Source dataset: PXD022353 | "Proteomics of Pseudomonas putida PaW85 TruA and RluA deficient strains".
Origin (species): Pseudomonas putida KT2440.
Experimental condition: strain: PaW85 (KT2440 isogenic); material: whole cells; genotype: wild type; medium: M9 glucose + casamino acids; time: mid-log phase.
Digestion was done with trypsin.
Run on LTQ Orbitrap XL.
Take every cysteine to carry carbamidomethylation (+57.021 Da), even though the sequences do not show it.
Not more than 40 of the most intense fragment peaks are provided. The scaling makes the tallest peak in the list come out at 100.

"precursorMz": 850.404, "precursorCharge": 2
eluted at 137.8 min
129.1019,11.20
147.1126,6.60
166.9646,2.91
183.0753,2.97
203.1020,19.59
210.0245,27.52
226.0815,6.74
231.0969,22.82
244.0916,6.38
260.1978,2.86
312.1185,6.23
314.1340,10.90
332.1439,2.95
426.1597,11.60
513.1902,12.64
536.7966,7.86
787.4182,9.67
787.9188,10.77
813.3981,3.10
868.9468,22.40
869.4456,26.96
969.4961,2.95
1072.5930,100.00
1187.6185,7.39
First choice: [-17.0265]-QAENSDPSDATLEVIK
Confidence: 0.90
Mods: cyclisation to pyroglutamate on the N-terminus
Intensity explained: 53%
Cleavages seen: 7 of 15
From protein: Aminoglycoside phosphotransferase domain-containing protein (PP_4684, Q88DY4)
Residues: 463-478
Observed mass: 1698.793 Da
Assignments: 147.1126 is y1 +K, 260.1978 is y2 +I, 1072.5930 is y10, 536.7966 is y10++, 1187.6185 is y11 +D, 183.0753 is b2 +[-17.0265]-QA, 312.1185 is b3 +E, 426.1597 is b4 +N, 513.1902 is b5 +S, 129.1019 is y1-H2O, 226.0815 is int. EN-H2O, 244.0916 is int. EN